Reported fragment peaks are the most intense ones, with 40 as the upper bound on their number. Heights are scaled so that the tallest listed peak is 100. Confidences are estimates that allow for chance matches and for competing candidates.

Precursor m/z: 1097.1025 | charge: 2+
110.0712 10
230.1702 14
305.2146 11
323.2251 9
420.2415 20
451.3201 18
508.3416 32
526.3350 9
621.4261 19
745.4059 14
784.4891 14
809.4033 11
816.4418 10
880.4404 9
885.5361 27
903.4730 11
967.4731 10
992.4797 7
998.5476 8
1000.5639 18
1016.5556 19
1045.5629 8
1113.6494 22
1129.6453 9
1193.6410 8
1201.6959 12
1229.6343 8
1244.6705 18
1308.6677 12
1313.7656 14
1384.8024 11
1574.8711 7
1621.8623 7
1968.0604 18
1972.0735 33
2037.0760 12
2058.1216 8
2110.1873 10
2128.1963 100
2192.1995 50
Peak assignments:
305.2146  whole tag
420.2415  b1
451.3201  y1
508.3416  y2
621.4261  y3
745.4059  b4-CH4SO
784.4891  y4
809.4033  b4
816.4418  b5-CH4SO
880.4404  b5
885.5361  y5
903.4730  b6-CH4SO
967.4731  b6
1000.5639  y6
1016.5556  b7-CH4SO
1113.6494  y7
1129.6453  b8-CH4SO
1193.6410  b8
1244.6705  b9-CH4SO
1308.6677  b9
1313.7656  y9
1384.8024  y10
1621.8623  b12-CH4SO
Call: (+304.21)-DM(+15.99)LEASILDTYLGK(+304.21)
Estimated probability: 99%
Other candidates: none found
Modified residues: a TMTpro tag on the N-terminus, oxidation on M2 and a TMTpro tag on K14; Calculated monoisotopic mass: 2192.1896 Da; Cleavages seen: 11 of 13; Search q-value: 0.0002; Species: Rattus norvegicus; Order not fixed by the main ion series: M2-E4

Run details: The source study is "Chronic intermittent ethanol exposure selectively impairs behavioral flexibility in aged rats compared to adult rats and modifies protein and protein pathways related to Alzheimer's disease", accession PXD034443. Source organism: Rattus norvegicus. Experimental condition: material: hippocampus; time: young adult (8 weeks old at start); tmt mix: ethanol gavage and water gavage rats; fraction: 5. Proteins were subjected to digestion with trypsin. Spectra were acquired on Q Exactive HF.